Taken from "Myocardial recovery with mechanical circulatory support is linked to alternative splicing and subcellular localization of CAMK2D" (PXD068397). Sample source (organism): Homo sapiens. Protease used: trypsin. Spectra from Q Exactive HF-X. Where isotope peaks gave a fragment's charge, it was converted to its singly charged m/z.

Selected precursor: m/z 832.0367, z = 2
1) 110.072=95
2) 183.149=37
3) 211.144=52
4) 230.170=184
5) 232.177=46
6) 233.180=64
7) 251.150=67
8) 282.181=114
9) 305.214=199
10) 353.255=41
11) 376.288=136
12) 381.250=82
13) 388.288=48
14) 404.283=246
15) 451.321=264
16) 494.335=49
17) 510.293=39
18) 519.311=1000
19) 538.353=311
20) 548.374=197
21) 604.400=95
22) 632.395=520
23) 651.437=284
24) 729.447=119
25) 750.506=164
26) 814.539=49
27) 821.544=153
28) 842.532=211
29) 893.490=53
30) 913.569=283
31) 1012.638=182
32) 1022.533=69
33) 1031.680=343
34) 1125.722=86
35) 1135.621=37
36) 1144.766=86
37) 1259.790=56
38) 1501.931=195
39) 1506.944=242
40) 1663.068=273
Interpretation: (+304.21)-VDLPLAVLSK(+304.21)
Assignment confidence: 0.99
Molecular formula: C65[13C]14H137N13[15N]4O20
Calculated mass: 1662.0577 Da
Precursor mass error: +0.7 ppm
Bond coverage: 9 of 9
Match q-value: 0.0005
Source protein: dCTP pyrophosphatase 1 (DCTPP1, Q9H773)
Organism: Homo sapiens
Observed mass: 1662.059 Da
Peak identities:
1) 110.072=95 ?
2) 183.149=37 int(LP-CO)
3) 211.144=52 int(LP)
4) 230.170=184 ?
5) 232.177=46 ?
6) 233.180=64 ?
7) 251.150=67 ?
8) 282.181=114 int(PLA)
9) 305.214=199 whole tag
10) 353.255=41 ?
11) 376.288=136 a1
12) 381.250=82 int(PLAV)
13) 388.288=48 ?
14) 404.283=246 b1
15) 451.321=264 y1
16) 494.335=49 int(PLAVL)
17) 510.293=39 ?
18) 519.311=1000 b2
19) 538.353=311 y2
20) 548.374=197 ?
21) 604.400=95 a3
22) 632.395=520 b3
23) 651.437=284 y3
24) 729.447=119 b4
25) 750.506=164 y4
26) 814.539=49 a5
27) 821.544=153 y5
28) 842.532=211 b5
29) 893.490=53 ?
30) 913.569=283 b6
31) 1012.638=182 b7
32) 1022.533=69 ?
33) 1031.680=343 y7
34) 1125.722=86 b8
35) 1135.621=37 ?
36) 1144.766=86 y8
37) 1259.790=56 y9
38) 1501.931=195 ?
39) 1506.944=242 ?
40) 1663.068=273 parent